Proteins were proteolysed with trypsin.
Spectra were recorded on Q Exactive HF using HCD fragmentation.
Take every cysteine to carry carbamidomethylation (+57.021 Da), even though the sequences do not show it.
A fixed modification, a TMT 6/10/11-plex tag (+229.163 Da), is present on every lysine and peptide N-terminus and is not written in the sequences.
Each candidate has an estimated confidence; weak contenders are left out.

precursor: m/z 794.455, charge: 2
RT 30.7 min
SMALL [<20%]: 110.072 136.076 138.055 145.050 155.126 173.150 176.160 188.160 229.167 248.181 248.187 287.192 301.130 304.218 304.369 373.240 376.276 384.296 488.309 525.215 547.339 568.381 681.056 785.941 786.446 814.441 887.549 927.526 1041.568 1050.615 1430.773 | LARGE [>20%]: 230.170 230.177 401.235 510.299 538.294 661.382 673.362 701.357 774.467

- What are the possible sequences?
  GNHYILNGNK
Estimated confidence: 99%

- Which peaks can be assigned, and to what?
  110.072 H immonium, 136.076 Y immonium, 230.170 cleaved tag, 287.192 b1+, 301.130 internal-HY, 373.240 a2+, 376.276 y1+, 401.235 b2+, 510.299 a3+, 538.294 b3+, 547.339 y3+, 661.382 y4+, 673.362 a4+, 701.357 b4+, 774.467 y5+, 785.941 precursor-NH3++, 786.446 a5+, 814.441 b5+, 887.549 y6+, 927.526 b6+, 1041.568 b7+, 1050.615 y7+